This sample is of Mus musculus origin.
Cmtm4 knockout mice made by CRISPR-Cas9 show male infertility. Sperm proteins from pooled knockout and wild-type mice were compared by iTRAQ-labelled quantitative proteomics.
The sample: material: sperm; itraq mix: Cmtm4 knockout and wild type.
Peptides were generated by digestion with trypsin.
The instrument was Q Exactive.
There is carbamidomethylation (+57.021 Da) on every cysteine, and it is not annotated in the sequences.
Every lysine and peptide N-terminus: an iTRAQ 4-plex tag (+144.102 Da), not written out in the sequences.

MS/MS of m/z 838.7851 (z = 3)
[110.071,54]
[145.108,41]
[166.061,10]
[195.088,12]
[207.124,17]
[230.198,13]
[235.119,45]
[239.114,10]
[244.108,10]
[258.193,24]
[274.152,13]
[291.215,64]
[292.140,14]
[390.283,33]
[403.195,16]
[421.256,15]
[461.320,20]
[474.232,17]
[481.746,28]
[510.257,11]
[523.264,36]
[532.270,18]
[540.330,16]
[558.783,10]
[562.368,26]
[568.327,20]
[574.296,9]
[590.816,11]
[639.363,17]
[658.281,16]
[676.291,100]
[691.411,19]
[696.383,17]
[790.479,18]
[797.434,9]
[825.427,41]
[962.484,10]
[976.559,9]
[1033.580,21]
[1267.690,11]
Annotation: 291.215 [y1 +K] | 390.283 [y2 +V] | 461.320 [y3 +A] | 562.368 [y4 +T] | 691.411 [y5 +E] | 790.479 [y6 +V] | 976.559 [y7 +W] | 1033.580 [y8 +G] | 1267.690 [y10 +PH] | 258.193 [b1 +I] | 421.256 [b2 +Y] | 568.327 [b3 +F] | 639.363 [b4 +A] | 696.383 [b5 +G] | 825.427 [b6 +E] | 962.484 [b7 +H] | 481.746 [b7++] | 532.270 [b8++ +T] | 523.264 [b8-H2O++] | 558.783 [b9-H2O++] | 230.198 [a1] | 540.330 [a3] | 797.434 [a6] | 195.088 [internal HG] | 207.124 [internal PH-CO] | 235.119 [internal PH] | 239.114 [internal HT] | 244.108 [internal GW] | 292.140 [internal PHG] | 110.071 [H immonium] | 145.108 [intact tag]
Best match: IYFAGEHTALPHGWVETAVK - near certain
PTMs: only the fixed ones
Share of listed intensity explained: 77%
Cleavages seen: 17 of 19
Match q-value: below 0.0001
Protein: L-amino-acid oxidase (Il4i1, O09046)
Position in protein: 474-493
Organism: Mus musculus